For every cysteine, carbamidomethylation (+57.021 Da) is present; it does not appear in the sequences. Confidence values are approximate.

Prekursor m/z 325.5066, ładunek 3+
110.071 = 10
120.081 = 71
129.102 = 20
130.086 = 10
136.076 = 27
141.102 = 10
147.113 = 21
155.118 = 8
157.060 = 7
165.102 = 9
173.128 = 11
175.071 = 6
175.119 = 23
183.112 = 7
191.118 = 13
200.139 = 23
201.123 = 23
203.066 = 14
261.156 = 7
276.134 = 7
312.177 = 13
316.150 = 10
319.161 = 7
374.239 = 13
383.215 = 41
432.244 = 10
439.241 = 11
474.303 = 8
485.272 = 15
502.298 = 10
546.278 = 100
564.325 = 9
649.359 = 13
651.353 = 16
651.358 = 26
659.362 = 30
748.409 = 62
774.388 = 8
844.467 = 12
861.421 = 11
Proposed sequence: LSDIYAHR
Confidence: 99%
Lower-ranked matches: nothing close
Chemical formula: C43H67N13O13; Matched intensity: 44%; Backbone bonds with an ion: 7 of 7
Labelled peaks: 175.119: y1+, 312.177: y2+, 383.215: y3+, 546.278: y4+, 659.362: y5+, 774.388: y6+, 861.421: y7+, 201.123: b2+, 316.150: b3+, 183.112: b2-H2O+, 173.128: a2+, 175.071: internal-SD-CO, 203.066: internal-SD, 110.071: immonium H, 136.076: immonium Y

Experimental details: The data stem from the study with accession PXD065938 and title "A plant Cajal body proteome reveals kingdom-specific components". Organism: Nicotiana benthamiana. Conditions of this sample: material: leaf nuclear fractions and isolated Cajal bodies; extract: fluorescence-activated sorted nuclei and particles, crosslink reversed; method: label-free, Orbitrap Exploris 480, top20 HCD; pooled peak list. Protein cleavage by trypsin. Where isotope peaks gave a fragment's charge, it was converted to its singly charged m/z.